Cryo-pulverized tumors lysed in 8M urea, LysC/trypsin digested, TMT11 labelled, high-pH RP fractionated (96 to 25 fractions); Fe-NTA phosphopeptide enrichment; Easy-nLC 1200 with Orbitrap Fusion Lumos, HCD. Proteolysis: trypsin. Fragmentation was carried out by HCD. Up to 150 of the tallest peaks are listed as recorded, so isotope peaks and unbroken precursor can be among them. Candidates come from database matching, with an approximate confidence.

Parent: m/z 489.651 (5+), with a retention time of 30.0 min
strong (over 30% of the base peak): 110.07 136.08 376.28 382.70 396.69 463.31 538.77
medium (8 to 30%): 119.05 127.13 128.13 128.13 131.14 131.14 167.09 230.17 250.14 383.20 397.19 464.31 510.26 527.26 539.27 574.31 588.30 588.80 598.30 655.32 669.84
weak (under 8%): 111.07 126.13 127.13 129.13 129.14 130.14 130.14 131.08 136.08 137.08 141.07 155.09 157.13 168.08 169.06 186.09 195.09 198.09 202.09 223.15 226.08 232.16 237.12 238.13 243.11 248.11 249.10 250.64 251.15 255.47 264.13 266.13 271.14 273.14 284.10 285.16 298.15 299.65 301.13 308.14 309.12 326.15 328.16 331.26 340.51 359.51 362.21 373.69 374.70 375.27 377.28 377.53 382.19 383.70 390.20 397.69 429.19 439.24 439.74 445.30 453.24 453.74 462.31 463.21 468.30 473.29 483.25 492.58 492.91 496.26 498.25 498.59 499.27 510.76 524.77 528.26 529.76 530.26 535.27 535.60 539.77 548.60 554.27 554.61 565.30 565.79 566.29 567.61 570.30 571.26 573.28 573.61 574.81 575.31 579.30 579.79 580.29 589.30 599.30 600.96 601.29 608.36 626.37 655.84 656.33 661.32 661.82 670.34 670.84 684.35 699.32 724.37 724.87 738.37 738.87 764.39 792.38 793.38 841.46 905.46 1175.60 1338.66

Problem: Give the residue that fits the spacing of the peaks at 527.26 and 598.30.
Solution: The peaks are 71.04 apart, matching alanine (A) with residue mass 71.04.

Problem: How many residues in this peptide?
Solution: Residues: 18.

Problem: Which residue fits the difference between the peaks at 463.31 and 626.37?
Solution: The match is tyrosine (Y): gap 163.06, residue mass 163.06.

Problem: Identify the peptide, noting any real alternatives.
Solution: [+229.1629]-C[+57.0215]HAGHLNGVYHQGGTYSK[+229.1629]
Chance of being right: 0.99
Not ruled out: none found

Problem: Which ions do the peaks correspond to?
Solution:
110.07: imm(H)
111.07: imm(H) iso1
126.13: reporter ion
127.13: reporter ion
127.13: reporter ion
128.13: reporter ion
128.13: reporter ion
129.13: reporter ion
129.14: reporter ion
130.14: reporter ion
130.14: reporter ion
131.14: reporter ion
131.14: reporter ion
136.08: imm(Y)
137.08: imm(Y) iso1
167.09: int. GH-CO
186.09: int. QG
195.09: int. GH
223.15: y2-H2O^2
230.17: tag ion
232.16: y2^2
238.13: int. HQ-CO
243.11: int. QGG
251.15: int. HL
264.13: b2^2
266.13: int. HQ
271.14: int. NGV
273.14: int. YH-CO
285.16: int. LNG
299.65: b3^2
301.13: int. YH
328.16: b4^2
340.51: b7^3
359.51: b8^3
362.21: a1
376.28: y1
377.28: y1 iso1
390.20: b1
396.69: b5^2
397.19: b5^2 iso1
397.69: b5^2 iso2
429.19: int. YHQ
445.30: y2-H2O
453.24: b6^2
453.74: b6^2 iso1
463.31: y2
464.31: y2 iso1
492.58: b11^3
492.91: b11^3 iso1
499.27: a2
510.26: b7^2
510.76: b7^2 iso1
527.26: b2
528.26: b2 iso1
529.76: b8-H2O^2
530.26: b8-NH3^2
535.27: b12^3
535.60: b12^3 iso1
538.77: b8^2
539.27: b8^2 iso1
539.77: b8^2 iso2
554.27: b13^3
554.61: b13^3 iso1
570.30: a3
573.28: b14^3
573.61: b14^3 iso1
579.30: b9-H2O^2
579.79: b9-NH3^2
580.29: b9-NH3^2 iso1
588.30: b9^2
588.80: b9^2 iso1
589.30: b9^2 iso2
598.30: b3
599.30: b3 iso1
608.36: y3-H2O
626.37: y3
655.32: b4
656.33: b4 iso1
661.32: b16^3
669.84: b10^2
670.34: b10^2 iso1
670.84: b10^2 iso2
738.37: b11^2
738.87: b11^2 iso1
764.39: a5
792.38: b5
793.38: b5 iso1
841.46: y6
905.46: b6
1175.60: b9
1338.66: b10

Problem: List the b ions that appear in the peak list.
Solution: b1, b2, b3, b4, b5, b6, b7, b8, b9, b10, b11, b12, b13, b14 and b16.

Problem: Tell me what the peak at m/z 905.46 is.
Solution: Ion b6 is the peak at m/z 905.46: the first 6 residues (CHAGHL), charge 1+.